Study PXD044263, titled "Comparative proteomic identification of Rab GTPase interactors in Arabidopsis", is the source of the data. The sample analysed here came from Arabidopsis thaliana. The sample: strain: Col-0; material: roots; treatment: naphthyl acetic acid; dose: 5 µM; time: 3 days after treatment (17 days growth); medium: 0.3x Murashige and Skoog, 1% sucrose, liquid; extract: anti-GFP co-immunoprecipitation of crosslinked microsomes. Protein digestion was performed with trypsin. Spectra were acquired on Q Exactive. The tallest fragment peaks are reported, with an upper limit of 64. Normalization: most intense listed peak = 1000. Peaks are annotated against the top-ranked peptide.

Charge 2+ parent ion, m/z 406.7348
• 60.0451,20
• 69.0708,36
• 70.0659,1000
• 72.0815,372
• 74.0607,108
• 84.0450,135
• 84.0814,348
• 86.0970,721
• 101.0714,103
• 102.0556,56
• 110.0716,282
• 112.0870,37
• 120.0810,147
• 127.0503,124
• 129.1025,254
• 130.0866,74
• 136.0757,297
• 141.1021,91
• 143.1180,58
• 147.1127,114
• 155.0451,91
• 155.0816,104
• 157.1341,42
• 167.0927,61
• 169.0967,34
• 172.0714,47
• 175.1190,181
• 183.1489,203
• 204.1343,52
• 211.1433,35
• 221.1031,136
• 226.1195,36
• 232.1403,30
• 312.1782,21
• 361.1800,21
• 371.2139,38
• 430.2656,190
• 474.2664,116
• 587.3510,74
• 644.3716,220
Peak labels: P immonium (70.0659), L/I immonium (86.0970), y5 (644.3716), y1 (175.1190), y3 (474.2664), internal PG (155.0816), a2 (141.1021), y4 (587.3510), y6^2 (371.2139), R-17 immonium (112.0870), b3 (226.1195), b2 (169.0967), y2 (361.1800)
Proposed peptide: APGILE[+57.0215]R, 75%; else something unlisted, 25%
Neutral mass: 811.455 Da